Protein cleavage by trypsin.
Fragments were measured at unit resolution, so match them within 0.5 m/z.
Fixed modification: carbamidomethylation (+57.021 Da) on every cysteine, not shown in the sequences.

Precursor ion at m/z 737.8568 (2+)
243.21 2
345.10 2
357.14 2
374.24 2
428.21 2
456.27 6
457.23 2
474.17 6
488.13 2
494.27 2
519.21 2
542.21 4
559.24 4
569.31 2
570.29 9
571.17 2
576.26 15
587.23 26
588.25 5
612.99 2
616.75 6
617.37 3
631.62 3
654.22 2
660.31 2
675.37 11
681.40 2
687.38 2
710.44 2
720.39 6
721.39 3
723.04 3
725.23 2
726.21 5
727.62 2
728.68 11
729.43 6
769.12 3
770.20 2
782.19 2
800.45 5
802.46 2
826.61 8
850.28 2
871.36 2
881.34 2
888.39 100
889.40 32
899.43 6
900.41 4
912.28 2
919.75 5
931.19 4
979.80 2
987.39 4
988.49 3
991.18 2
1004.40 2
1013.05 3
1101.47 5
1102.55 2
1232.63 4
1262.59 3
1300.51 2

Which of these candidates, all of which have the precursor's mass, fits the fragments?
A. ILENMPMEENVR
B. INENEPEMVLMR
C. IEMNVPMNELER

Select C (IEMNVPMNELER). Count of matched b and y ions: 2 for A, 5 for B and 13 for C.

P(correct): 0.99
Annotated peaks: y5 at 660.31, y7 +PM at 888.39, y8 +V at 987.39, y9 +N at 1101.47, y10 +M at 1232.63, y10++ at 616.75, y11++ +E at 681.40, b4 at 488.13, b5 +V at 587.23, b11 at 1300.51, b5-H2O at 569.31, b5-NH3 at 570.29, a5 at 559.24, parent-H2O++ at 728.68, b5-NH3 13C at 571.17, b5 13C at 588.25, y7 13C at 889.40, y8 13C at 988.49, y9 13C at 1102.55